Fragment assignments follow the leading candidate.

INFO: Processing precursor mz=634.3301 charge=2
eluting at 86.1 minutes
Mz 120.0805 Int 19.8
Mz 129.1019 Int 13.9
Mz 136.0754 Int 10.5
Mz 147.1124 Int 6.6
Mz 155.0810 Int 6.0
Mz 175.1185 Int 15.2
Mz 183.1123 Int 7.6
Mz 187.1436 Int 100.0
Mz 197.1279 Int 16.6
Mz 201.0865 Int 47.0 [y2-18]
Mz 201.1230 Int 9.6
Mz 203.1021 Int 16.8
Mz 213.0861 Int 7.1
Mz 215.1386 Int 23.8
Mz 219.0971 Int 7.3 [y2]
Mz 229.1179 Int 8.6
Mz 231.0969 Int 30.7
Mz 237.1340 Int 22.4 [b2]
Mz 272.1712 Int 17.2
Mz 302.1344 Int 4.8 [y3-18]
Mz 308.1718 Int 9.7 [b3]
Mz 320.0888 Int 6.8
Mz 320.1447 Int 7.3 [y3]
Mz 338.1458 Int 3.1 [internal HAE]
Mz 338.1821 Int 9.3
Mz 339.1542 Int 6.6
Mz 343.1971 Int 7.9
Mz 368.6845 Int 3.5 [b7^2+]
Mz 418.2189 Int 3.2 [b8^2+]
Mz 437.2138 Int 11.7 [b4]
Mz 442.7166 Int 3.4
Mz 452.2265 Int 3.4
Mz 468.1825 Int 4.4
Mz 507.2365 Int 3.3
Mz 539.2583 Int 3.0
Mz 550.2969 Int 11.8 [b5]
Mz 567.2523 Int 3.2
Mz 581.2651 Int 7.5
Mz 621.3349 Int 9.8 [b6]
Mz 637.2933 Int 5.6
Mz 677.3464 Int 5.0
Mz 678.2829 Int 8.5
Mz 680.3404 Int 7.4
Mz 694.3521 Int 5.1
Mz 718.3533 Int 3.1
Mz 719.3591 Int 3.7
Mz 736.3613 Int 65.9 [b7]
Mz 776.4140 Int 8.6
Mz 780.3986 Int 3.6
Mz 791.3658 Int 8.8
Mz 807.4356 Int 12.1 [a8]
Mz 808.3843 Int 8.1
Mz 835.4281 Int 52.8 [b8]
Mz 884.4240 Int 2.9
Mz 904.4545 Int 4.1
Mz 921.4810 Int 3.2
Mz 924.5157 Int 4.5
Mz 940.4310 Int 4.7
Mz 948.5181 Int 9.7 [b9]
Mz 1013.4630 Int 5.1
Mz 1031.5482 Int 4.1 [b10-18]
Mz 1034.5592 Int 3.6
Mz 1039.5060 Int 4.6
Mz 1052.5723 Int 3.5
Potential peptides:
  VHAELADVLTEA	99%
Mods: none; Matched intensity: 38%; Cleavages seen: 9 of 11; Precursor neutral mass: 1266.646 Da; Cleavage: one end was not made by the enzyme

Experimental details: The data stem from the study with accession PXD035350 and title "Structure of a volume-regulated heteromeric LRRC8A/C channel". The study's record names Homo sapiens and Mus musculus. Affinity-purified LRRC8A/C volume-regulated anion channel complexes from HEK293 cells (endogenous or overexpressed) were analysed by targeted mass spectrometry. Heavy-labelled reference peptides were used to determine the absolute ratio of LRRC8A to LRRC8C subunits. Digestion enzyme: trypsin. Acquired on Orbitrap Exploris 480.